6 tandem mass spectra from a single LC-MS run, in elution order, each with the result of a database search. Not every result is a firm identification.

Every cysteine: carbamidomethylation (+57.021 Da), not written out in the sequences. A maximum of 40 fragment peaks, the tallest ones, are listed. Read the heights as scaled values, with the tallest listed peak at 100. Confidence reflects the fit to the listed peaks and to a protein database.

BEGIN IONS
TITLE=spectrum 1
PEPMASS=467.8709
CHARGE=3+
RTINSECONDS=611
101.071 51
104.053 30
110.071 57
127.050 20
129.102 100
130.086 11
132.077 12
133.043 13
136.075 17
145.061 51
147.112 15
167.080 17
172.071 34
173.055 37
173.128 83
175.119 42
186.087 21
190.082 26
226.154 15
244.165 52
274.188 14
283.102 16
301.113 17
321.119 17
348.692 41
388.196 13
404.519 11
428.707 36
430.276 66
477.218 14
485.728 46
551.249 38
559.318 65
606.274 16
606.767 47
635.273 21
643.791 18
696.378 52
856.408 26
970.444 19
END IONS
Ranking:
#1 N(+0.98)GQMNCHEGVVR, probability 0.98
Calculated mass: 1400.5925 Da
Precursor mass error: -1.2 ppm
Intensity explained: 66%
Bonds covered: 10 of 11
Peak labels: Q immonium (101.071), M immonium (104.053), H immonium (110.071), C(cam) immonium (133.043), a2 (145.061), b2 (173.055), y1 (175.119), int GQ (186.087), y2 (274.188), b3-H2O (283.102), b3 (301.113), y6++ (348.692), y7++ (428.707), y4 (430.276), y8-NH3++ (477.218), y8++ (485.728), y9++ (551.249), y5 (559.318), y10-H2O++ (606.274), y10-NH3++ (606.767), y11-NH3++ (635.273), y11++ (643.791), y6 (696.378), y7 (856.408), y8 (970.444)

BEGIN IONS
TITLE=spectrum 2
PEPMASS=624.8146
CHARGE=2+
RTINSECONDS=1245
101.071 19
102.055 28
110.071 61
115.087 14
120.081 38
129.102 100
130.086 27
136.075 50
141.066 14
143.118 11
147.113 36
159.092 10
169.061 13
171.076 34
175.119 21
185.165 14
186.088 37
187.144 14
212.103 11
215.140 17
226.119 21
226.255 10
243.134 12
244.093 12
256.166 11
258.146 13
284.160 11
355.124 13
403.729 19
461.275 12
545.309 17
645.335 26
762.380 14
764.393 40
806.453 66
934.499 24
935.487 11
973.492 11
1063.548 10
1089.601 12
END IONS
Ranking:
#1 ANEGLTW(+15.99)NSLK, probability 0.75
Peak labels: E immonium (102.055), y1-H2O (129.102), y1-NH3 (130.086), y1 (147.113), W immonium (159.092), b2-NH3 (169.061), b2 (186.088), b4-NH3 (355.124), y4 (461.275), y5-H2O (645.335), y6 (764.393), y8 (934.499), y9 (1063.548)

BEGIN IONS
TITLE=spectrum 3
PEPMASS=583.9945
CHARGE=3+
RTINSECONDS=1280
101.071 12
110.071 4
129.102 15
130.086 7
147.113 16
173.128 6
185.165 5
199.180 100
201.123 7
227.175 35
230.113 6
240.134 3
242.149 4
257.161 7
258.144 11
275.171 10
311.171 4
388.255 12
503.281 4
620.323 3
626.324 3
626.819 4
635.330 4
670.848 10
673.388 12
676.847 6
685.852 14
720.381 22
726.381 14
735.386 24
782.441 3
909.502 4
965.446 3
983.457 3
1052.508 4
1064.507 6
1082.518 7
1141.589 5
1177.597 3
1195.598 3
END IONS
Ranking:
#1 LIVTQTMK(+162.05)GLDIQK, probability 0.40
Peak labels: Q immonium (101.071), y1-H2O (129.102), y1-NH3 (130.086), y1 (147.113), int VT-CO (173.128), a2 (199.180), int VT (201.123), b2 (227.175), int TQ (230.113), int IQ (242.149), y2-H2O (257.161), y2-NH3 (258.144), y2 (275.171), y3 (388.255), y4 (503.281), y6 (673.388)

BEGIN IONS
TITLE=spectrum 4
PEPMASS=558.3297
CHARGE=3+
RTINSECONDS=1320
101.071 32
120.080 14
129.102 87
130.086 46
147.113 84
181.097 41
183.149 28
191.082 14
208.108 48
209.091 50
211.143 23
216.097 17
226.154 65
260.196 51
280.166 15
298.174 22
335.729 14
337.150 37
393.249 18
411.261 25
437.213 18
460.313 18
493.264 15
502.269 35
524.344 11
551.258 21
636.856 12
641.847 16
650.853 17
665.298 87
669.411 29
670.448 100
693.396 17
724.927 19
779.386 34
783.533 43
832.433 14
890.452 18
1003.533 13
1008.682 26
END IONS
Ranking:
#1 QPQS(-18.01)QNPKLPLSILK, probability 0.65
Peak labels: a1 (101.071), y1-H2O (129.102), y1-NH3 (130.086), y1 (147.113), int LP-CO (183.149), b2-H2O (208.108), b2-NH3 (209.091), int LP (211.143), int PK (226.154), y2 (260.196), int PLS-H2O (280.166), int PLS (298.174), y6++ (335.729), b3-NH3 (337.150), int LPLS (411.261), b8-NH3++ (437.213), y4 (460.313), b9-H2O++ (493.264), b9++ (502.269), int PLSIL (524.344), b5 (551.258), b12-H2O++ (641.847), b12++ (650.853), b6 (665.298), y6 (670.448), y7 (783.533), b8 (890.452), b9 (1003.533), y9 (1008.682)

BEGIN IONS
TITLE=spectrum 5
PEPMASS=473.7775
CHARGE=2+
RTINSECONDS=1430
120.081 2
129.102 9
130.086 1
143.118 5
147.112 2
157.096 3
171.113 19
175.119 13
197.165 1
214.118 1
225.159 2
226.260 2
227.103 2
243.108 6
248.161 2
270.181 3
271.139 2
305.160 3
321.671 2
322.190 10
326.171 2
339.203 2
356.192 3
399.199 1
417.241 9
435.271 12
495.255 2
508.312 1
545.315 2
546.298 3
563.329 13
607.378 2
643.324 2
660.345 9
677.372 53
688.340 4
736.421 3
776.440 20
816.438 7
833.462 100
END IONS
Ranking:
#1 IGVNQLFR, probability 0.99
Calculated mass: 945.5396 Da
Precursor mass error: +0.9 ppm
Intensity explained: 88%
Bonds covered: 7 of 7
Peak labels: F immonium (120.081), int GV-CO (129.102), a2 (143.118), int GV (157.096), b2 (171.113), y1 (175.119), int VN (214.118), int NQ (243.108), b3 (270.181), int GVN (271.139), y2-NH3 (305.160), y2 (322.190), int NQL (356.192), int GVNQ (399.199), y3 (435.271), b5-NH3 (495.255), y4-H2O (545.315), y4-NH3 (546.298), y4 (563.329), y5-NH3 (660.345), y5 (677.372), y6 (776.440), y7-NH3 (816.438), y7 (833.462)

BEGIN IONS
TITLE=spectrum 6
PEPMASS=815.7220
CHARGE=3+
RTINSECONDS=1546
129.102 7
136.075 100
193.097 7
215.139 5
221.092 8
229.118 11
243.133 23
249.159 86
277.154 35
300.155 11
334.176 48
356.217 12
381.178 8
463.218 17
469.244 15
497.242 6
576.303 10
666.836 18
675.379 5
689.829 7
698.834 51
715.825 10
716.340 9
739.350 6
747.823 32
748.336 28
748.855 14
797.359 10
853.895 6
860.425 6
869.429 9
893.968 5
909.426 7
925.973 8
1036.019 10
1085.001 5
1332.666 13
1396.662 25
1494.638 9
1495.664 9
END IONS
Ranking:
#1 YLGYLEIVPNS(+79.97)AEERLHSM(+15.99)K, probability 0.65
#2 YLGYLEIVPNSAEERLHS(+79.97)M(+15.99)K, probability 0.15
Positional isomers that this scan does not fully resolve.
Peak labels (first sequence): y1-H2O (129.102), Y immonium (136.075), int GY-CO (193.097), int LE-CO (215.139), int GY (221.092), int LE (243.133), a2 (249.159), b2 (277.154), b3 (334.176), int LEI (356.217), y3 (381.178), int GYLE (463.218), a4 (469.244), b4 (497.242), y12-H3PO4++ (698.834), y12-CH4SO++ (715.825), y12++ (747.823), y13++ (797.359), y14++ (853.895), y15-H3PO4++ (869.429), y15-H2O++ (909.426), y16-H3PO4++ (925.973), y18-H3PO4++ (1036.019), y18++ (1085.001), y12-H3PO4 (1396.662), y12 (1494.638)

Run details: The proteins were cleaved with trypsin. The measurements were made on Orbitrap Exploris 480.